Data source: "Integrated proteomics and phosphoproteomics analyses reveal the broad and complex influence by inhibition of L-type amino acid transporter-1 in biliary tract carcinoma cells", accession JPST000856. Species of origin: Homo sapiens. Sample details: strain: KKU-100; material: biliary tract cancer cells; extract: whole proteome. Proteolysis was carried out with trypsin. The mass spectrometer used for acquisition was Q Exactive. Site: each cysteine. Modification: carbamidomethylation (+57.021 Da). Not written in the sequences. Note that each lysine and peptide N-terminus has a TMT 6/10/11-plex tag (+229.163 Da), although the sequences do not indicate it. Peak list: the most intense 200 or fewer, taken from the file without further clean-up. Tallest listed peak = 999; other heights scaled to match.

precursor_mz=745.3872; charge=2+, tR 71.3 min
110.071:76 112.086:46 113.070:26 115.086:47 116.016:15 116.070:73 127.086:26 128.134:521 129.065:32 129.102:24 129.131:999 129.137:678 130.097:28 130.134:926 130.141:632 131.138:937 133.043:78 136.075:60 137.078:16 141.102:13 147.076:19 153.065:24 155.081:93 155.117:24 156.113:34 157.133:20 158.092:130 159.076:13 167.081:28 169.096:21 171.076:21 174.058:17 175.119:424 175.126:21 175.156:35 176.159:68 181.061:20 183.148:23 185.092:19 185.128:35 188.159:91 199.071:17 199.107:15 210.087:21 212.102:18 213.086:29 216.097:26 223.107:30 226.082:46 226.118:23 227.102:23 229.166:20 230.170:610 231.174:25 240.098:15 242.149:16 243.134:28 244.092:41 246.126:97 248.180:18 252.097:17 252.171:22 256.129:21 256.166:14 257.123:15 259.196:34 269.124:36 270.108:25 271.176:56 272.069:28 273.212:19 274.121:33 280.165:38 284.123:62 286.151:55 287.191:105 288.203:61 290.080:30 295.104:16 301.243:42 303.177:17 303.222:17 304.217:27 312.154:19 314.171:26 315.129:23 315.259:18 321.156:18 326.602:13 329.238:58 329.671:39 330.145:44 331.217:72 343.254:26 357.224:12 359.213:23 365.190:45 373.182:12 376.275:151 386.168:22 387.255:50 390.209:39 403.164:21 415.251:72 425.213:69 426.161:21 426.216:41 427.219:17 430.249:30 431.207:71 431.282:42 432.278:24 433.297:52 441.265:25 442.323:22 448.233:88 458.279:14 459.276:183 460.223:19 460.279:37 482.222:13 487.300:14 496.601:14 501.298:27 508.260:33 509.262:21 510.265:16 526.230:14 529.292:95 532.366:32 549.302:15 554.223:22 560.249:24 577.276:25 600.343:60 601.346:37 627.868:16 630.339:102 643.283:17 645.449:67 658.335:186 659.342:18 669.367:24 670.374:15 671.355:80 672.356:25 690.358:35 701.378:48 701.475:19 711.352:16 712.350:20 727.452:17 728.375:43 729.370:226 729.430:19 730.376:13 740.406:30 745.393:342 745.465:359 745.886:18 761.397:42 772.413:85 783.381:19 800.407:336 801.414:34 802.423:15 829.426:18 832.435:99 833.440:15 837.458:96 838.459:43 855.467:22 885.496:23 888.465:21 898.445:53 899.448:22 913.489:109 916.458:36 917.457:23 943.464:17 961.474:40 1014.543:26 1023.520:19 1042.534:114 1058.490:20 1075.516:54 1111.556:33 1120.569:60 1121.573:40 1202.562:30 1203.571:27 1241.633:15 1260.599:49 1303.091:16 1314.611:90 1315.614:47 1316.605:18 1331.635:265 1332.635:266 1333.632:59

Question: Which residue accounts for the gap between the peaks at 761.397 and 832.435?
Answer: The distance between the peaks is 71.038, which fits the residue mass of alanine (A), 71.037.

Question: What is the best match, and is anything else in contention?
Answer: GQNEAALECLR
Confidence: confident, 99%

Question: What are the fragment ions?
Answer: 175.12 = y1, 288.20 = y2, 448.23 = y3, 577.28 = y4, 690.36 = y5, 761.40 = y6, 832.44 = y7, 961.47 = y8, 1075.52 = y9, 287.19 = b1, 415.25 = b2, 529.29 = b3, 658.34 = b4, 729.37 = b5, 800.41 = b6, 913.49 = b7, 1042.53 = b8, 1202.56 = b9, 158.09 = y1-NH3, 271.18 = y2-NH3, 431.21 = y3-NH3, 560.25 = y4-NH3, 943.46 = y8-H2O, 1058.49 = y9-NH3, 712.35 = b5-NH3, 783.38 = b6-NH3, 259.20 = a1, 387.26 = a2, 501.30 = a3, 630.34 = a4, 701.38 = a5, 772.41 = a6, 885.50 = a7, 1014.54 = a8, 256.17 = int. AAL, 314.17 = int. ALE, 315.13 = int. NEA, 386.17 = int. NEAA, 403.16 = int. LEC, 112.09 = immonium R-NH3, 133.04 = immonium C(cam), 230.17 = intact tag, 128.13 = tag reporter, 129.13 = tag reporter, 129.14 = tag reporter, 130.13 = tag reporter, 130.14 = tag reporter, 131.14 = tag reporter, 231.17 = intact tag 13C, 659.34 = b4 13C, 730.38 = b5 13C, 801.41 = b6 13C, 802.42 = b6 13C2, 833.44 = y7 13C, 1203.57 = b9 13C

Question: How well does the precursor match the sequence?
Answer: The theoretical m/z is 745.3852, which gives an error of +2.7 ppm.